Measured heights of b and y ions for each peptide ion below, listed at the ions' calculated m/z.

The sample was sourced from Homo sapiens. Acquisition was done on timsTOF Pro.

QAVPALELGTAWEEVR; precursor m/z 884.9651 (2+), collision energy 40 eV
299.171  100 (b3)
403.230  78 (y3)
580.345  41 (b6)
709.388  66 (b7)
718.352  46 (y5)
822.472  34 (b8)
879.493  27 (b9)
890.437  34 (y7)
947.458  51 (y8)
980.541  43 (b10)
1060.542  44 (y9)
1189.585  9 (y10)
1302.669  40 (y11)
1470.759  53 (y13)

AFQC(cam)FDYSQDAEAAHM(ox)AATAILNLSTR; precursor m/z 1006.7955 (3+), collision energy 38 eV
219.113  45 (b2)
347.171  100 (b3)
476.283  70 (y4)
494.793  64 (y9 2+)
507.202  51 (b4)
590.326  43 (y5)
654.270  59 (b5)
703.410  62 (y6)
743.396  58 (y14 2+)
769.297  25 (b6)
778.914  62 (y15 2+)
816.494  9 (y7)
871.349  64 (b15 2+)
878.954  46 (y17 2+)
932.361  47 (b7)
936.468  86 (y18 2+)
1000.497  55 (y19 2+)
1015.904  25 (b18 2+)
1019.393  21 (b8)
1044.013  58 (y20 2+)
1059.616  23 (y10)
1125.545  45 (y21 2+)
1130.653  43 (y11)
1158.488  83 (b21 2+)
1183.058  76 (y22 2+)
1215.031  23 (b22 2+)
1256.592  49 (y23 2+)
1277.688  34 (y12)
1328.594  26 (b24 2+)
1336.608  42 (y24 2+)
1400.637  53 (y25 2+)
1462.558  11 (b12)

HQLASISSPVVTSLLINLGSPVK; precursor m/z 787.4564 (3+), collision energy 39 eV
266.125  23 (b2)
325.685  29 (b6 2+)
343.234  87 (y3)
379.209  18 (b3)
412.717  14 (b8 2+)
430.266  100 (y4)
450.246  28 (b4)
461.243  31 (b9 2+)
470.795  19 (y9 2+)
487.287  54 (y5)
510.777  52 (b10 2+)
527.337  20 (y10 2+)
537.278  25 (b5)
560.311  62 (b11 2+)
600.372  41 (y6)
610.835  46 (b12 2+)
650.362  17 (b6)
654.351  21 (b13 2+)
710.893  16 (b14 2+)
714.414  64 (y7)
737.394  13 (b7)
767.435  17 (b15 2+)
768.972  13 (y15 2+)
812.488  6 (y16 2+)
823.977  26 (b16 2+)
824.426  44 (b8)
827.499  84 (y8)
937.541  12 (b18 2+)
940.583  44 (y9)
991.580  14 (y20 2+)
1020.547  29 (b10)
1053.667  17 (y10)
1119.616  19 (b11)
1140.699  14 (y11)
1241.746  18 (y12)
1307.695  14 (b13)
1340.815  16 (y13)

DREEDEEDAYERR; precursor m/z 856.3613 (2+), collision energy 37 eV
530.221  100 (b4)
623.326  31 (y4)
645.247  50 (b5)
694.363  67 (y5)
903.333  68 (b7)
1067.475  54 (y8)
1537.604  35 (b12)

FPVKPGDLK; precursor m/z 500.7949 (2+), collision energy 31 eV
432.245  100 (y4)
472.292  80 (b4)
529.298  94 (y5)
657.393  16 (y6)
741.393  16 (b7)
756.461  78 (y7)
853.514  72 (y8)

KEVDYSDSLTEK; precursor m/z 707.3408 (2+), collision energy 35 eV
258.145  58 (b2)
276.155  36 (y2)
357.213  53 (b3)
377.203  33 (y3)
472.240  86 (b4)
490.287  21 (y4)
577.319  95 (y5)
635.304  86 (b5)
692.346  13 (y6)
779.378  100 (y7)
837.362  58 (b7)
924.395  71 (b8)
942.441  50 (y8)
1057.468  44 (y9)
1138.526  44 (b10)
1156.537  69 (y10)
1267.569  23 (b11)
1285.579  10 (y11)

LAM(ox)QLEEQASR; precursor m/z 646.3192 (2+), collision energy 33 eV
262.151  24 (y2)
332.164  37 (b3)
333.188  24 (y3)
460.222  52 (b4)
461.247  35 (y4)
573.307  32 (b5)
590.289  96 (y5)
702.349  21 (b6)
719.332  100 (y6)
831.392  34 (b7)
832.416  99 (y7)
960.474  29 (y8)
1030.487  37 (b9)
1107.510  5 (y9)
1178.547  15 (y10)